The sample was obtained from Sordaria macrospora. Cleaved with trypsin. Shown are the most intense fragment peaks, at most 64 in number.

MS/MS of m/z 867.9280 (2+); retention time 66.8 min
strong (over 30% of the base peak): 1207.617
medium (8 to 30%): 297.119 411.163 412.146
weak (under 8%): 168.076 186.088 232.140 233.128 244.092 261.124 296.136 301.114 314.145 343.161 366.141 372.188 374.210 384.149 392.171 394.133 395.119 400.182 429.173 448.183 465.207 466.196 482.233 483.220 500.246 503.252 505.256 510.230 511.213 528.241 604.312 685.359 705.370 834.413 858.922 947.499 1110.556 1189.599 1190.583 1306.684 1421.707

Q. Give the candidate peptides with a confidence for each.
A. {"QGQDVPYLETVIC[+57.0215]GR": "99%"}

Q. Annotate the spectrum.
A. 232.140 = y2, 392.171 = y3, 505.256 = y4, 705.370 = y6, 834.413 = y7, 947.499 = y8, 1110.556 = y9, 1207.617 = y10, 1306.684 = y11, 1421.707 = y12, 186.088 = b2, 314.145 = b3, 429.173 = b4, 528.241 = b5, 1189.599 = y10-H2O, 1190.583 = y10-NH3, 168.076 = b2-H2O, 296.136 = b3-H2O, 297.119 = b3-NH3, 411.163 = b4-H2O, 412.146 = b4-NH3, 510.230 = b5-H2O, 511.213 = b5-NH3, 500.246 = a5, 858.922 = precursor-H2O 2+, 233.128 = internal PY-CO, 244.092 = internal QD, 261.124 = internal PY, 301.114 = internal GQD, 343.161 = internal QDV, 374.210 = internal PYL, 400.182 = internal GQDV, 503.252 = internal PYLE

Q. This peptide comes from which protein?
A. Ran GTPase activating protein 1 (SMACR_02927, A0A8S8ZUX9), residues 161 to 175.